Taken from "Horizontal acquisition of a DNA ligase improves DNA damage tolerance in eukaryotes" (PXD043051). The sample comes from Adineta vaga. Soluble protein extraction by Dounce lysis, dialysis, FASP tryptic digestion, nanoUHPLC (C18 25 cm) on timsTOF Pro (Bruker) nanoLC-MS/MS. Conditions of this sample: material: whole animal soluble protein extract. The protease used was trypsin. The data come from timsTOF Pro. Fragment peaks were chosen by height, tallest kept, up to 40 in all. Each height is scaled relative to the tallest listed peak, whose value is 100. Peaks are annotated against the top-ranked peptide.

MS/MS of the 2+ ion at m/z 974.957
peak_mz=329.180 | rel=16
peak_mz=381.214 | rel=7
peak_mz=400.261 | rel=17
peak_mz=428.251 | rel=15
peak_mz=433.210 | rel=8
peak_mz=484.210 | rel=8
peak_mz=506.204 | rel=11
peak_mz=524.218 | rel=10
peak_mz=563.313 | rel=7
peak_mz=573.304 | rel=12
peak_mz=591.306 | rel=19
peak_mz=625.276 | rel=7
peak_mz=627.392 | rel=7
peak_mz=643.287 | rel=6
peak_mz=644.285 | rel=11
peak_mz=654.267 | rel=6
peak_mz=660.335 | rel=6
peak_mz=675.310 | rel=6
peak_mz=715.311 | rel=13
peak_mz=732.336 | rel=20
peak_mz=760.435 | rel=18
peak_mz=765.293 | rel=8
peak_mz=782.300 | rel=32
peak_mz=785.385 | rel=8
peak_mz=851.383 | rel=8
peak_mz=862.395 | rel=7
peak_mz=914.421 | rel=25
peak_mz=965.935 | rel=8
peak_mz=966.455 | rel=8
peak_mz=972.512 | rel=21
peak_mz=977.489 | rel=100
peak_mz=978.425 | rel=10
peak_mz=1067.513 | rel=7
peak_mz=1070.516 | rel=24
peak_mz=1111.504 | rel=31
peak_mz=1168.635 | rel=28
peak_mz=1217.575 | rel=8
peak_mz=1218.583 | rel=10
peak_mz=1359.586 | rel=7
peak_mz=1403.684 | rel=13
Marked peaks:
* 329.180 = b3+
* 381.214 = y3+
* 433.210 = internal FGVE
* 643.287 = b6-H2O+
* 715.311 = b7-NH3+
* 732.336 = b7+
* 785.385 = y6+
* 914.421 = y7+
* 966.455 = precursor-NH3++
* 1070.516 = y9+
* 1217.575 = y10+
* 1218.583 = y10+ M+1
Proposed sequence: TNLMSNAFGVEQFEYAK, probability 0.90
Modified residues: none
Molecular formula: C87H129N21O28S
Calculated monoisotopic mass: 1947.9037 Da
Explained intensity: 26%
Backbone bonds with an ion: 6 of 16
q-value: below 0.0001
Measured neutral mass: 1947.899 Da
Order not shown by the fragments: T1-L3, M4-A7, G9-V10, Q12-E14, Y15-K17